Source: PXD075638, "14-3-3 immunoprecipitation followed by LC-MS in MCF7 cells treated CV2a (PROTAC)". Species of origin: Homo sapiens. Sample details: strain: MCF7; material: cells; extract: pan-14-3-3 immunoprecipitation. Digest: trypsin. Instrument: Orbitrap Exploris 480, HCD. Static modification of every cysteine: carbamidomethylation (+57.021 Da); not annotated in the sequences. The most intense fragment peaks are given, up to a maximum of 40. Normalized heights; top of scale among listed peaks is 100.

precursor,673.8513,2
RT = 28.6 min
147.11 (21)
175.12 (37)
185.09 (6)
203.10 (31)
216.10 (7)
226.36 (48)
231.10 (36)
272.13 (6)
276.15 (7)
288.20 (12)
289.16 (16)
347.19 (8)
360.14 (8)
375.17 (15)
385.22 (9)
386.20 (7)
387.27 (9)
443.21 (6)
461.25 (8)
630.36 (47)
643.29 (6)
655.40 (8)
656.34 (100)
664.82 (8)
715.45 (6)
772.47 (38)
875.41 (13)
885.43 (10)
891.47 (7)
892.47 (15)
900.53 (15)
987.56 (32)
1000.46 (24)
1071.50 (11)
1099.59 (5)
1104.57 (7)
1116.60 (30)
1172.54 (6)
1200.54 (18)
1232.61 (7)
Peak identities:
175.12,y1 +R
288.20,y2 +I
387.27,y3 +V
715.45,y6 +NTL
772.47,y7 +G
900.53,y8 +Q
987.56,y9 +S
1116.60,y10 +E
231.10,b2 +TE
360.14,b3 +E
203.10,a2
386.20,internal GNTL
What it could be:
* TEESQGNTLVIR, probability 0.99
Modifications: none | Chemical formula: C55H95N17O22 | Monoisotopic mass: 1345.6838 Da | Error: +3.2 ppm | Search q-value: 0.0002 | From protein: SH3 and multiple ankyrin repeat domains protein 2 (SHANK2, Q9UPX8) | Location: 49-60